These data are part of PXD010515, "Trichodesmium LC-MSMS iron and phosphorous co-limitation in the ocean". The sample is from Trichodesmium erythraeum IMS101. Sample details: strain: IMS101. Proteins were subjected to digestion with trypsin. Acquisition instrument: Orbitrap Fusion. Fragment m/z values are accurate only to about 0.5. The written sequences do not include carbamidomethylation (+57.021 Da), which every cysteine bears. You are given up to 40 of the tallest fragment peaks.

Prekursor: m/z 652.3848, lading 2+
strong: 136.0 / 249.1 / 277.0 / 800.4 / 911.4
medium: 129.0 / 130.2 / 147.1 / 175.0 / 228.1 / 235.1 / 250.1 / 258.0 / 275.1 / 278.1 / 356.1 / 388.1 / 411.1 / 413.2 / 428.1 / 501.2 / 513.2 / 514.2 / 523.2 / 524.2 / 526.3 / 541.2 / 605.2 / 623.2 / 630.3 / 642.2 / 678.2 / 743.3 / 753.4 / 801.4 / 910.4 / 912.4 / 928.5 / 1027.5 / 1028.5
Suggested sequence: LYVQGIELLQK, firm, 99%
Modified residues: none; Formula: C61H102N14O17; Theoretical neutral mass: 1302.7547 Da; Mass error: +0.2 ppm; Explained intensity: 70%; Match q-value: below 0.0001; Taxon: Trichodesmium erythraeum; Stretches of unproven order: L1-Y2
Annotated peaks: 129.0 [y1-H2O], 136.0 [imm. Y], 147.1 [y1], 249.1 [a2], 258.0 [y2-NH3], 275.1 [y2], 277.0 [b2], 388.1 [y3], 501.2 [y4], 514.2 [y9^2], 630.3 [y5], 743.3 [y6], 800.4 [y7], 801.4 [y7+i], 910.4 [y8-H2O], 911.4 [y8-NH3], 912.4 [y8-NH3+i], 928.5 [y8], 1027.5 [y9], 1028.5 [y9+i]